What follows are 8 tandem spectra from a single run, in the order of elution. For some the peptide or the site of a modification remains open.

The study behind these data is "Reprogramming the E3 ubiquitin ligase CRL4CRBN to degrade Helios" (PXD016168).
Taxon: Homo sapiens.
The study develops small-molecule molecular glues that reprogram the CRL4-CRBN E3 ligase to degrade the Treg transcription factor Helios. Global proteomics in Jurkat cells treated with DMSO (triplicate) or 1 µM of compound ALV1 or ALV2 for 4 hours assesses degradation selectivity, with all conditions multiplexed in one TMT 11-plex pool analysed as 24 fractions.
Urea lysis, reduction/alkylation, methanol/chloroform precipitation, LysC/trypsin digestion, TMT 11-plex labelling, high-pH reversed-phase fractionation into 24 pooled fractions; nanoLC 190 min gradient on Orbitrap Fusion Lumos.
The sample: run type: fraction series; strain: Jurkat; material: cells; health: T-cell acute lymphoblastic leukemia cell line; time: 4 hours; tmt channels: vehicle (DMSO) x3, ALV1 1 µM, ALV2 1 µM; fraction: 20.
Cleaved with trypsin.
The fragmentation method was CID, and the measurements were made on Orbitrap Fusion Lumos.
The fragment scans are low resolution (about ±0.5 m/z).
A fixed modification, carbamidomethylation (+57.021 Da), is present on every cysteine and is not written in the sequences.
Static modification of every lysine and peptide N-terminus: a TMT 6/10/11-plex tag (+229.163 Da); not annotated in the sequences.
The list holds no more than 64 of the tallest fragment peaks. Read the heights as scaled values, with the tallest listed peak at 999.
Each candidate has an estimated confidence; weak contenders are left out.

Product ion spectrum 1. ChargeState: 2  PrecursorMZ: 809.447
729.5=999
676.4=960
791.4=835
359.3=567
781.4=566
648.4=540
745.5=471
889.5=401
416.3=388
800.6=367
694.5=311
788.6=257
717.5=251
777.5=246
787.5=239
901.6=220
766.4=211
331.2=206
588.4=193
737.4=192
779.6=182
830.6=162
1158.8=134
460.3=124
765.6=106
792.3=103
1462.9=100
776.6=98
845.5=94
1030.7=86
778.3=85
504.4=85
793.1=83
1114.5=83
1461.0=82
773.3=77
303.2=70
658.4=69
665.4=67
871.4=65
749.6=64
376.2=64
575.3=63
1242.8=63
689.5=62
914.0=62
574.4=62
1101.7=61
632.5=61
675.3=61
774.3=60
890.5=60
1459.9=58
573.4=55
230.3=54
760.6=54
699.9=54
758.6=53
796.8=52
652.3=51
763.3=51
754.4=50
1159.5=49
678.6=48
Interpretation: TEGAEATPGAQK, probability 0.99
Ion assignments:
a1	303.2
b1	331.2
y1-NH3	359.3
y1	376.2
b2	460.3
y2	504.4
b4	588.4
y4	632.5
a5	689.5
b5	717.5
y5	729.5
b6	788.6
p-H2O 2+	800.6
y6	830.6
b7-H2O	871.4
b7	889.5
b7 M+1	890.5
y7	901.6
y8	1030.7
y9	1101.7
b10	1114.5
y10	1158.8
b11	1242.8

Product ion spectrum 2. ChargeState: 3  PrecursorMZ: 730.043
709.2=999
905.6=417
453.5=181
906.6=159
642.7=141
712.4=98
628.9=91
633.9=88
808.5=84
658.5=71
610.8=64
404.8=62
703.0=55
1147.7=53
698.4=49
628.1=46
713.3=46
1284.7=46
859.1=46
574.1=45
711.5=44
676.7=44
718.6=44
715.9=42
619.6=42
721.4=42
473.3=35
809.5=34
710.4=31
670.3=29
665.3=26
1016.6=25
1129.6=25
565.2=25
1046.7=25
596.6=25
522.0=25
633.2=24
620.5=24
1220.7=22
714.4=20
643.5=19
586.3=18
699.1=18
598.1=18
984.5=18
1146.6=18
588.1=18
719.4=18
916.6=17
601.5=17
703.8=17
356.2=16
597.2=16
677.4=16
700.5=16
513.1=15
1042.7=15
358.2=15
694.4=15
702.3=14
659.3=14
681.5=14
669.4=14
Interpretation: QNM[Oxidation]GPSGQTHPPPQTLPR, probability 0.99
Ion assignments:
y8 2+	453.5
y9 2+	522.0
y5-H2O	596.6
b10 2+	642.7
b4-H2O	658.5
b4-H2O M+1	659.3
y6	711.5
y7	808.5
y7 M+1	809.5
y16 2+	859.1
y8	905.6
y8 M+1	906.6
y9	1042.7

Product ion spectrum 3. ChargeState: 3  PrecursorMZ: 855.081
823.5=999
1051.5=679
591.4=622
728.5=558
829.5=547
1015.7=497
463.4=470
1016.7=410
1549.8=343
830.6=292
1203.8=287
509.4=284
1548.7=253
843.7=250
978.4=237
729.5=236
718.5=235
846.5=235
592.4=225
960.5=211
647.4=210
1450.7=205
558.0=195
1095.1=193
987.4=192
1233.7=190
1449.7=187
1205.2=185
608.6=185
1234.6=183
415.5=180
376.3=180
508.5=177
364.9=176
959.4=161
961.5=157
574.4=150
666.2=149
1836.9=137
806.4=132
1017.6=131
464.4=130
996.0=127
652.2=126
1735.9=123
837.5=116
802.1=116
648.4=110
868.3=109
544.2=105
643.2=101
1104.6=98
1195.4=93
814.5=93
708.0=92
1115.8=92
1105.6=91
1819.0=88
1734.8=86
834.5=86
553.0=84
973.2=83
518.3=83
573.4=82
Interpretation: CQEAQNGSESEVWTHQSK, probability 0.99
Ion assignments:
y4 2+	364.9
y1	376.3
y5 2+	415.5
y2	463.4
y2 M+1	464.4
y6 2+	508.5
b2	518.3
y7 2+	558.0
y3-H2O or y13 3+	573.4
y3	591.4
y3 M+1	592.4
b3	647.4
b3 M+1	648.4
y9 2+	666.2
b4	718.5
y4	728.5
y4 M+1	729.5
y5	829.5
y5 M+1	830.6
b5	846.5
y15 2+	959.4
b6	960.5
b6 M+1	961.5
y6	1015.7
y6 M+1	1016.7
b8	1104.6
b9	1233.7
b9 M+1	1234.6
b11	1449.7
b11 M+1	1450.7
b12	1548.7
b13	1734.8

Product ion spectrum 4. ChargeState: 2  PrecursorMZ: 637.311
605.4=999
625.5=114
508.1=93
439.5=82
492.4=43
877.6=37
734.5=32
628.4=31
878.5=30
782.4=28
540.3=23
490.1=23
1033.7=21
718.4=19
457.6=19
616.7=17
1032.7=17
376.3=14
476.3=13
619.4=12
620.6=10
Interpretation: FDIEM[Oxidation]SMR, probability 0.55 / FDIEMSM[Oxidation]R, probability 0.30
Localization is not certain.
Ion assignments (first sequence):
b2	492.4
y4	540.3
b3	605.4
p-H2O 2+	628.4
b4	734.5
y6	782.4

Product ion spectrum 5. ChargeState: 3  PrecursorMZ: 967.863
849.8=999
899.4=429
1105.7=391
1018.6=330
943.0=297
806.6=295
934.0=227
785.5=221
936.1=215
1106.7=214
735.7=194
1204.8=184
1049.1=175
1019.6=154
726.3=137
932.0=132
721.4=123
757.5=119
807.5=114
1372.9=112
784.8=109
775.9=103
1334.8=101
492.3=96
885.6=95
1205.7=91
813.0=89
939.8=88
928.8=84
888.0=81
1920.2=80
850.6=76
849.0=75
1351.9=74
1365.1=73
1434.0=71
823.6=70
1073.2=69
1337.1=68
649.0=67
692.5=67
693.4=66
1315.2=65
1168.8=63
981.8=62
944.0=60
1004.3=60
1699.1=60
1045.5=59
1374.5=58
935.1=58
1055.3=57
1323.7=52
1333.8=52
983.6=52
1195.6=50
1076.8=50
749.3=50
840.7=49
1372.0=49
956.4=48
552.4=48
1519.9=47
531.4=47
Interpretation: AVKPEPTNSSVEVSPDIYQQVR, probability 0.99
Ion assignments:
b5 2+	492.3
b10 2+	735.7
b3	757.5
y6	806.6
y6 M+1	807.5
b12-H2O 2+	840.7
b12 2+	849.8
b13 2+	899.4
b5	983.6
y8	1018.6
y8 M+1	1019.6
b16 2+	1049.1
y19 2+	1073.2
y9	1105.7
y9 M+1	1106.7
y10	1204.8
y10 M+1	1205.7
y11	1333.8
y13	1519.9

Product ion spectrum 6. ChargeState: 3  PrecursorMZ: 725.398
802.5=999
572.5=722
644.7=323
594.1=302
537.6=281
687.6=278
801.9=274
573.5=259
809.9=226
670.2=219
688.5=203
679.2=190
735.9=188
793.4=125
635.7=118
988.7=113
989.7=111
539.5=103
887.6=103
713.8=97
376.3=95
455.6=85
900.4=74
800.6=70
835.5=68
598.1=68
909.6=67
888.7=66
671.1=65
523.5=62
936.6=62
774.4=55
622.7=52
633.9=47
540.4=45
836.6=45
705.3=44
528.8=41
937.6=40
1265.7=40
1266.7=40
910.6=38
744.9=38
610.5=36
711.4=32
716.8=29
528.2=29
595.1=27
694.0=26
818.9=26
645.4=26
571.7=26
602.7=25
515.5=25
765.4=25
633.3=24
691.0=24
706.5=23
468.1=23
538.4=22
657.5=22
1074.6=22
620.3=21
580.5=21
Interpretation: EAFEETHLTSLDPVK, probability 0.99
Ion assignments:
y1	376.3
b7 2+	537.6
y3	572.5
y3 M+1	573.5
b8 2+	594.1
b9-H2O 2+	635.7
b9 2+	644.7
y4	687.6
y5	800.6
b12 2+	801.9
b5	835.5
b5 M+1	836.6
y6	887.6
y6 M+1	888.7
b6	936.6
b6 M+1	937.6
y7	988.7

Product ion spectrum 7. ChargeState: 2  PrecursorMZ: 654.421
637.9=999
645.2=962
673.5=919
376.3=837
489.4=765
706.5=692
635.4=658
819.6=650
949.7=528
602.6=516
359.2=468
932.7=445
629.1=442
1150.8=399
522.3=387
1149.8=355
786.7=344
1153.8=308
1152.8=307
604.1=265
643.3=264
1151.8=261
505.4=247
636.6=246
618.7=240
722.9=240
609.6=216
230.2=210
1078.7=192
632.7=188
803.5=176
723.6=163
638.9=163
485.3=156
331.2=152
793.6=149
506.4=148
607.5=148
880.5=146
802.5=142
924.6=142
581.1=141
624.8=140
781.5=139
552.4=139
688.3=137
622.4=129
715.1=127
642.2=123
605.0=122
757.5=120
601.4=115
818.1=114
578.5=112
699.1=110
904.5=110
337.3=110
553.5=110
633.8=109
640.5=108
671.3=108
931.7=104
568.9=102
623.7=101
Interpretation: EYLAILK, probability 0.99
Ion assignments:
a1	331.2
y4 2+	337.3
b1	359.2
y1	376.3
y2	489.4
b2	522.3
y3	602.6
a3	607.5
b3	635.4
b3 M+1	636.6
p-H2O 2+	645.2
y4	673.5
b4	706.5
y5	786.7
b5	819.6
b6	932.7
y6	949.7

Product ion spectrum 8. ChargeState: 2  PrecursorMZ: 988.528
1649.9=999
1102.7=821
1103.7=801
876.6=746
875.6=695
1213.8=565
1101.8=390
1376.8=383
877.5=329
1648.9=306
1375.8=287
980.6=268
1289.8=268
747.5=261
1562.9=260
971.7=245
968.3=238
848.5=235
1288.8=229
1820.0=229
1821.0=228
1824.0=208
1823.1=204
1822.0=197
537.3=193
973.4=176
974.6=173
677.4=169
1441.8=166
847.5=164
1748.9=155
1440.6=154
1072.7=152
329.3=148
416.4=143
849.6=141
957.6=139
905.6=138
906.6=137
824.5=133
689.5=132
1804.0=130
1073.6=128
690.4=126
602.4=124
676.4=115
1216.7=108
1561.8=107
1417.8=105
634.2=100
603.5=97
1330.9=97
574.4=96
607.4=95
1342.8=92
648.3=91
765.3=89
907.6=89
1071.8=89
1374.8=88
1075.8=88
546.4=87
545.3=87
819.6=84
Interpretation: VSWSGEPVGSISWSIR, probability 0.99
Ion assignments:
b1	329.3
b2	416.4
a3	574.4
b3	602.4
y5	648.3
b4	689.5
y15 2+	824.5
a6	847.5
y7	848.5
y7 M+1	849.6
b6	875.6
y8	905.6
b8	1071.8
y10	1101.8
y11-NH3	1213.8
y13	1374.8